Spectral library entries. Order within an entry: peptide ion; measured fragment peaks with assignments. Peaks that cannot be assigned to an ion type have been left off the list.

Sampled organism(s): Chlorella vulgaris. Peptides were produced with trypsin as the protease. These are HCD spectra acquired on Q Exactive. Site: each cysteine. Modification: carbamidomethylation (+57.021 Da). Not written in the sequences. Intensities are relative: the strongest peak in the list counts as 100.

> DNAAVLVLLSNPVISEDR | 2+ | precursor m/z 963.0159
143.117  13.7 = AV-CO internal
169.133  7.5 = PV-CO internal
171.113  5.6 = AV internal
173.128  5.7 = LS-CO internal
175.119  54.6 = y1
183.112  11.7 = LS-H2O internal
185.164  16.3 = VL-CO internal
197.127  11.7 = PV internal
201.123  19.5 = LS internal
213.158  31.0 = VL internal
230.076  39.5 = b2
242.149  6.9 = AAV internal
257.124  5.9 = NAA internal
290.146  13.1 = y2
301.113  76.5 = b3
311.169  5.9 = NPV internal
312.225  22.5 = VLV internal
355.124  19.2 = b4-NH3
356.191  14.5 = NAAV internal
372.150  85.1 = b4
453.206  6.1 = b5-H2O
454.194  21.3 = b5-NH3
471.218  72.5 = b5
506.223  29.1 = y4
567.275  30.7 = b6-NH3
584.303  56.6 = b6
619.305  13.2 = y5
666.346  26.3 = b7-NH3
779.424  6.7 = b8-NH3
815.422  61.8 = y7
929.467  65.3 = y8
1016.497  100.0 = y9
1129.579  84.7 = y10
1242.665  96.2 = y11
1341.736  49.4 = y12
1454.817  56.9 = y13
1553.882  11.3 = y14
P(correct): 98%